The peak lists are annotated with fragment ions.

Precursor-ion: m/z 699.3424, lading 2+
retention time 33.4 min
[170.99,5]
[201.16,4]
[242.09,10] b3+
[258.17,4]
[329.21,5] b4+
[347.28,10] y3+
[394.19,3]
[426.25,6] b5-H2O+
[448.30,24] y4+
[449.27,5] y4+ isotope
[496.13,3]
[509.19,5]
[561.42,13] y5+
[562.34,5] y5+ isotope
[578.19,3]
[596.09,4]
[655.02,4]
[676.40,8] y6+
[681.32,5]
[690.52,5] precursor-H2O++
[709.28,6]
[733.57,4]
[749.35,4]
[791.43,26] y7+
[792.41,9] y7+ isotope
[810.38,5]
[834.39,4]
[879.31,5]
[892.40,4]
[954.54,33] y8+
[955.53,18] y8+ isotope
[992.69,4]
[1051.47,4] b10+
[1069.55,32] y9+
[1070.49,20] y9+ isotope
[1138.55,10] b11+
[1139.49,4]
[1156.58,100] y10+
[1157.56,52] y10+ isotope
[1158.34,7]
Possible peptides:
1) AGISDYDDITSLK	99%
Modified residues: none; Monoisotopic mass: 1396.6722 Da; Precursor error: -1.4 ppm; Matched intensity: 82%; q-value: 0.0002; Observed mass: 1396.670 Da

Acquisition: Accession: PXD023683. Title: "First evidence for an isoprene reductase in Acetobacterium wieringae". Experimental condition: organism: enrichment culture (Acetobacterium wieringae and Comamonas sp.); material: cells; medium: H2/bicarbonate minimal medium; treatment: isoprene; time: 10 days. The digestion used trypsin. Fragmentation was carried out by HCD, with Orbitrap Fusion Lumos as the instrument. Low-resolution MS/MS; allow 0.5 m/z on fragment masses.